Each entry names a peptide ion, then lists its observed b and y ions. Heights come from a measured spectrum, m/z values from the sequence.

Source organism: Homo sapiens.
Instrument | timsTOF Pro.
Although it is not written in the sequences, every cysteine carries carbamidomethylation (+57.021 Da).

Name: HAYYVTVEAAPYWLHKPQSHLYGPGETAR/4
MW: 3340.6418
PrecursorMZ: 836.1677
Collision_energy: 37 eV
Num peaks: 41
209.103 68 b2
344.175 91 y7++
368.177 59 b6++
372.167 41 b3
417.711 52 b7++
482.232 100 b8++
517.751 55 b9++
533.268 48 y5
535.230 59 b4
553.269 54 b10++
594.294 61 y11++
630.321 67 y6
634.298 53 b5
658.323 45 y12++
683.327 59 b12++
687.342 91 y7
706.849 39 y13++
735.346 53 b6
770.897 48 y14++
834.414 35 b7
839.426 61 y15++
850.405 35 y8
895.968 36 y16++
963.457 43 b8
963.489 35 y9
965.486 80 b16++
989.008 47 y17++
1014.012 58 b17++
1034.494 20 b9
1070.540 9 y18++
1105.531 34 b10
1119.066 78 y19++
1121.558 48 b19++
1154.585 46 y20++
1190.087 50 b20++
1254.625 51 y22++
1304.159 51 y23++
1354.683 69 y24++
1365.647 8 b12
1405.198 45 b24++
1412.692 20 y13

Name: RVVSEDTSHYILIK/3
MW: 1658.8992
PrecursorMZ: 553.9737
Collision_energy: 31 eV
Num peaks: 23
256.177 28 b2
260.197 33 y2
373.281 19 y3
393.747 28 y6++
437.263 8 y7++
442.277 36 b4
486.365 4 y4
487.787 17 y8++
506.246 57 b9++
571.320 25 b5
587.778 100 b10++
644.320 23 b11++
649.428 43 y5
653.338 18 y11++
686.347 22 b6
700.862 26 b12++
757.404 12 b13++
786.487 47 y6
787.394 4 b7
873.519 8 y7
874.427 27 b8
1011.485 7 b9
1174.549 16 b10

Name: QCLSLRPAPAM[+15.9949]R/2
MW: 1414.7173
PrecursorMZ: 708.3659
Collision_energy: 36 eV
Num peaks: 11
289.096 100 b2
393.191 73 y3
402.181 97 b3
489.213 92 b4
490.244 53 y4
561.281 77 y5
658.334 40 y6
758.398 74 b6
926.488 73 b8
1094.578 39 b10
1241.613 61 b11

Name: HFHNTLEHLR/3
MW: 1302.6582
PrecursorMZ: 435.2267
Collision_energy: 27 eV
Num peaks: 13
268.622 77 b4++
285.135 78 b2
288.203 27 y2
422.194 11 b3
425.262 70 y3
510.273 100 y8++
536.236 20 b4
554.305 99 y4
637.284 42 b5
667.389 73 y5
750.368 11 b6
768.436 38 y6
882.479 31 y7

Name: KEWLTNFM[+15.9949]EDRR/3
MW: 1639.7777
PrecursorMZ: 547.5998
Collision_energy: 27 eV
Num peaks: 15
258.145 35 b2
331.220 29 y2
446.247 20 y3
460.237 36 b7++
492.222 24 y7++
533.755 74 b8++
542.746 88 y8++
557.308 18 b4
575.290 38 y4
599.288 83 y9++
658.356 18 b5
692.327 100 y10++
756.849 59 y11++
919.467 17 b7
983.436 40 y7

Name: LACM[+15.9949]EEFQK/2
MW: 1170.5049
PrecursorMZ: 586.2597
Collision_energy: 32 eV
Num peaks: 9
275.171 27 y2
345.159 85 b3
422.240 46 y3
551.282 100 y4
621.237 30 b5
680.325 30 y5
827.360 35 y6
987.391 42 y7
1058.428 20 y8

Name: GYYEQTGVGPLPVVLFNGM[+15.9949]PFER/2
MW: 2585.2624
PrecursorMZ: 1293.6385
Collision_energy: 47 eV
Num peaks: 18
384.155 45 b3
548.283 44 y4
641.257 60 b5
695.318 34 y5
742.304 70 b6
752.340 23 y6
799.326 35 b7
866.383 63 y7
898.394 100 b8
955.416 23 b9
1013.451 9 y8
1052.468 21 b10
1126.535 33 y9
1165.552 20 b11
1225.603 10 y10
1421.725 10 y12
1631.861 29 y14
1688.883 9 y15

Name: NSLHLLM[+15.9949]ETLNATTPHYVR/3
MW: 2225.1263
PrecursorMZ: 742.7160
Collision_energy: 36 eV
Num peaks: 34
202.082 61 b2
274.187 66 y2
287.658 16 y4++
315.166 75 b3
336.185 49 y5++
413.218 30 b7++
437.233 100 y7++
437.251 46 y3
452.225 30 b4
477.739 38 b8++
528.263 89 b9++
529.773 41 y9++
565.309 14 b5
574.310 6 y4
584.805 26 b10++
586.315 6 y10++
636.838 28 y11++
641.827 30 b11++
671.362 81 y5
677.345 36 b12++
678.393 23 b6
727.869 16 b13++
772.410 52 y6
825.429 26 b7
831.419 43 y14++
873.458 49 y7
944.495 46 y8
954.471 13 b8
956.491 20 y16++
1055.519 31 b9
1058.538 12 y9
1168.603 12 b10
1282.646 11 b11
1353.683 21 b12

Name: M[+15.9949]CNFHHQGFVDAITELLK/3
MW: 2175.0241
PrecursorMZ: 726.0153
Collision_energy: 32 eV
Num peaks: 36
260.197 56 y2
308.073 80 b2
373.281 30 y3
422.116 62 b3
486.184 40 b7++
501.298 34 y9++
502.324 32 y4
514.695 47 b8++
569.185 32 b4
574.832 40 y10++
588.229 53 b9++
603.371 32 y5
637.763 100 b10++
667.372 17 y12++
695.277 37 b11++
706.244 51 b5
716.455 56 y6
730.795 39 b12++
735.901 70 y13++
787.337 49 b13++
787.492 40 y7
804.431 7 y14++
837.861 32 b14++
843.302 18 b6
877.965 38 y15++
902.383 54 b15++
902.519 82 y8
934.986 28 y16++
958.925 55 b16++
1001.588 42 y9
1015.002 26 y17++
1015.467 19 b17++
1148.656 19 y10
1205.678 16 y11
1274.519 33 b10
1573.667 31 b13

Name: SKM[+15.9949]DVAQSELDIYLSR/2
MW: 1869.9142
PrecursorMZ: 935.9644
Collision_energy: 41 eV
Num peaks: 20
216.134 100 b2
262.151 78 y2
363.170 69 b3
375.235 42 y3
478.197 80 b4
538.298 64 y4
577.265 78 b5
648.302 65 b6
651.382 61 y5
766.409 35 y6
776.361 76 b7
863.393 45 b8
879.493 68 y7
992.435 48 b9
1008.536 13 y8
1095.568 34 y9
1220.546 23 b11
1223.627 80 y10
1294.664 36 y11
1393.732 25 y12

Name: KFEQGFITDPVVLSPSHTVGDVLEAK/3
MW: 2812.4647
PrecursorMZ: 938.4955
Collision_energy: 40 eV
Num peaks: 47
218.150 70 y2
347.193 77 y3
405.213 54 b3
425.727 60 b7++
460.277 58 y4
533.272 76 b4
533.764 63 b9++
534.788 69 y10++
559.345 100 y5
582.290 72 b10++
590.293 39 b5
626.830 58 y12++
631.824 43 b11++
670.346 77 y13++
681.359 62 b12++
726.888 88 y14++
731.393 87 y7
737.362 71 b6
737.901 85 b13++
781.417 32 b14++
830.462 22 y8
850.446 65 b7
873.459 48 b16++
874.483 96 y17++
931.509 12 y9
931.997 28 y18++
941.989 12 b17++
951.493 13 b8
982.520 39 y19++
1039.062 37 y20++
1066.520 65 b9
1128.071 47 b21++
1141.107 38 y22++
1155.600 24 y11
1177.605 86 b22++
1205.137 71 y23++
1234.147 60 b23++
1252.653 24 y12
1262.642 91 b11
1269.658 60 y24++
1298.668 34 b24++
1334.187 47 b25++
1339.685 31 y13
1343.192 11 y25++
1361.710 12 b12
1474.794 45 b13
1561.826 82 b14